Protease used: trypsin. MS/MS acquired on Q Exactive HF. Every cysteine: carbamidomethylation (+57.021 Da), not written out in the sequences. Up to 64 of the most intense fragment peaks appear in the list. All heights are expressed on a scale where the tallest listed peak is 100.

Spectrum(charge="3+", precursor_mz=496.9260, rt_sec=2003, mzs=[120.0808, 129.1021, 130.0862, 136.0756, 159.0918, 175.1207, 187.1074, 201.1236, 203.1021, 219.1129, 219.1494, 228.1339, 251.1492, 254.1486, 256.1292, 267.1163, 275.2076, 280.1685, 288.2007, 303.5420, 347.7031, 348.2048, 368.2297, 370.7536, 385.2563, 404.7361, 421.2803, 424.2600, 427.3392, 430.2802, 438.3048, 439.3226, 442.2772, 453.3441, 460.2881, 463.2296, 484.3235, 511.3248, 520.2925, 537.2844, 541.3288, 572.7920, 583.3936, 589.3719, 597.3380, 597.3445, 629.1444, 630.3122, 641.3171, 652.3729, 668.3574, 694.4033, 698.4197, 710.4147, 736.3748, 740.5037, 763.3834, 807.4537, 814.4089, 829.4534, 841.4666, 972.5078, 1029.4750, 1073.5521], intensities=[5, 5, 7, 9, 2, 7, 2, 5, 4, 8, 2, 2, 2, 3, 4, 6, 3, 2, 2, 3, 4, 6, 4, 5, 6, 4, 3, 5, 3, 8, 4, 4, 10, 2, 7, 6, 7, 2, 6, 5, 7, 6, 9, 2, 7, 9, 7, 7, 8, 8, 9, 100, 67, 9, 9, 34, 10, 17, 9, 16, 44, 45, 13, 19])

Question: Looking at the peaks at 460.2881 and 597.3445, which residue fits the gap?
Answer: It works out to 137.0564, which fits histidine (H) (residue mass 137.0589).

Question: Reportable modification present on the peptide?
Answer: No.

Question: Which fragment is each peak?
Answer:
120.0808  immonium F
175.1207  y1
203.1021  b2
251.1492  internal HL
256.1292  b3-H2O
347.7031  y6++
348.2048  internal PHL
442.2772  y4-H2O
460.2881  y4
537.2844  y9++
572.7920  y10++
597.3445  y5
694.4033  y6
841.4666  y7
972.5078  y8
1029.4750  b10
1073.5521  y9

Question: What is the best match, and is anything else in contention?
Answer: {"TTAAATMFPHLTAR": 0.99}

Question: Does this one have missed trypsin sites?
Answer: Missed cleavages: none.

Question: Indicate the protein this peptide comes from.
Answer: Uncharacterized protein (CHLRE_13g573900v5, A8HSY0), residues 268 to 281.

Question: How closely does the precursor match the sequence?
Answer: theoretical_mz=496.9258; error=+0.5 ppm.

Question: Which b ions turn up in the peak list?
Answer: b2 and b10.